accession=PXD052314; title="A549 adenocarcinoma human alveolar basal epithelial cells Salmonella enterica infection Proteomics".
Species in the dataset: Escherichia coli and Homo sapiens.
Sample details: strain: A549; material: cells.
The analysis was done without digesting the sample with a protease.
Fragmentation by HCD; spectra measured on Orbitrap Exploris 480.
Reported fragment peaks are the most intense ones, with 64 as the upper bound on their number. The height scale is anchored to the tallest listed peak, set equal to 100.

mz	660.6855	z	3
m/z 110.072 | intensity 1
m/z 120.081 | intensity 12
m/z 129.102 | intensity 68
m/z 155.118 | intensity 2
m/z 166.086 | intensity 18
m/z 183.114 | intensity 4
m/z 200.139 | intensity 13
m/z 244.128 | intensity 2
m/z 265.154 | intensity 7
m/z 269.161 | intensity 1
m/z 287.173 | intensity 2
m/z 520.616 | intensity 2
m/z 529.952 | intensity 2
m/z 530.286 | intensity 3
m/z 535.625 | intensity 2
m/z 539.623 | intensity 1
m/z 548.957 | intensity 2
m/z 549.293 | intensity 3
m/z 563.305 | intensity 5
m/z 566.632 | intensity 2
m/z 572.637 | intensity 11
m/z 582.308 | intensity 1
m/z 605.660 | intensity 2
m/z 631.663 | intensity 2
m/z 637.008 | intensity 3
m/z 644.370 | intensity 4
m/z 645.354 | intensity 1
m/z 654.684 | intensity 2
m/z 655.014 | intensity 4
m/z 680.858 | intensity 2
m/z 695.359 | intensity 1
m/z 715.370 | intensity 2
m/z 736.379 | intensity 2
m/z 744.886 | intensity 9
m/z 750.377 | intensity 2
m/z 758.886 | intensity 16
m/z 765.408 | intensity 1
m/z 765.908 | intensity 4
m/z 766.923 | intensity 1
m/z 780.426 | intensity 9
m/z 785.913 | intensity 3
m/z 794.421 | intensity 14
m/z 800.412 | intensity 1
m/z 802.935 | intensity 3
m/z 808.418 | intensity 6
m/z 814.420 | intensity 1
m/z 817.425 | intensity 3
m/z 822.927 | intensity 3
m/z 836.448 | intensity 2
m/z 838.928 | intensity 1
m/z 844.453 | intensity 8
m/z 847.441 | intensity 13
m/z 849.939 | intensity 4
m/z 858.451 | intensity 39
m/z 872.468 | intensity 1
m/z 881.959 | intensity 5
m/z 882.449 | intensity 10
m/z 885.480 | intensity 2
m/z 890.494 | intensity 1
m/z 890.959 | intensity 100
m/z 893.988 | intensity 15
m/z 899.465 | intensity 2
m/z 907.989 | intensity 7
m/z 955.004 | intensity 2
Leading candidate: AKSYNEQRIRQNVQVF
Est. probability: 0.99
Modified residues: none
Monoisotopic mass: 1979.0337 Da
Bond coverage: 10 of 15
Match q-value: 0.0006
Measured neutral mass: 1979.035 Da
Residues the ladder does not order: N5-E6, Q7-I9, R10-N12
Ions assigned:
mz,ion
890.959,y14^2+
858.451,b14^2+
166.086,y1
794.421,b13^2+
200.139,b2
847.441,y13^2+
120.081,imm(F)
882.449,y14-17^2+
744.886,b12^2+
265.154,y2
907.989,b15^2+
881.959,y14-18^2+
644.370,y10^2+
183.114,b2-17
849.939,b14-17^2+
765.908,y12^2+
655.014,precursor-17^3+
637.008,y15^3+
785.913,b13-17^2+
955.004,y15^2+
736.379,b12-17^2+
287.173,b3
654.684,precursor-18^3+
899.465,b15-17^2+
269.161,b3-18
838.928,y13-17^2+
890.494,y7